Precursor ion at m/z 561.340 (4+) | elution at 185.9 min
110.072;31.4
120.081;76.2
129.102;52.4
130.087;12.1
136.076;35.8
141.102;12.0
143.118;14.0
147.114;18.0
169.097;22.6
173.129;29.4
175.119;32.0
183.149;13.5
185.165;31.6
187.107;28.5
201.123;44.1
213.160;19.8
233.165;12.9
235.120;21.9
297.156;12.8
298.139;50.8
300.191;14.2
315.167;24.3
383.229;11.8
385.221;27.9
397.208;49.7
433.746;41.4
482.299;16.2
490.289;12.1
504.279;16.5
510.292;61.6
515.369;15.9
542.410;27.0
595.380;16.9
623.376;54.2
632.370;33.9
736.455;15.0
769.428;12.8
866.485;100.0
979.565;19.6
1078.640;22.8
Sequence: IPAEVLILNSIVLPHKELSR at M+1
Reliability: fairly high
PTMs: none
Chemical formula: C103H177N27O28
Theoretical neutral mass: 2240.3256 Da
Bond coverage: 10 of 19
Species: Homo sapiens
Peak assignments:
110.072;31.4 (imm H)
120.081;76.2 (?)
129.102;52.4 (?)
130.087;12.1 (?)
136.076;35.8 (?)
141.102;12.0 (internal PA-CO)
143.118;14.0 (?)
147.114;18.0 (?)
169.097;22.6 (internal PA)
173.129;29.4 (internal SI-CO)
175.119;32.0 (y1)
183.149;13.5 (a2)
185.165;31.6 (internal VL-CO)
187.107;28.5 (?)
201.123;44.1 (internal SI)
213.160;19.8 (internal VL)
233.165;12.9 (?)
235.120;21.9 (internal PH)
297.156;12.8 (internal LNS-H2O)
298.139;50.8 (internal PAE)
300.191;14.2 (internal SIV)
315.167;24.3 (internal LNS)
383.229;11.8 (?)
385.221;27.9 (y6 2+)
397.208;49.7 (internal PAEV)
433.746;41.4 (y7 2+)
482.299;16.2 (a5)
490.289;12.1 (y8 2+)
504.279;16.5 (y4)
510.292;61.6 (b5)
515.369;15.9 (?)
542.410;27.0 (?)
595.380;16.9 (a6)
623.376;54.2 (b6)
632.370;33.9 (y5)
736.455;15.0 (b7)
769.428;12.8 (y6)
866.485;100.0 (y7)
979.565;19.6 (y8)
1078.640;22.8 (y9)

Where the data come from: The origin of the sample is Homo sapiens. Sample conditions: strain: HUVEC (primary human umbilical vein endothelial cells); material: endothelial cells; treatment: interleukin 1-beta; extract: cytoplasmic fraction; method: Q Exactive, data-dependent acquisition, label-free. The proteins were cleaved with trypsin. Which fragmentation method? HCD.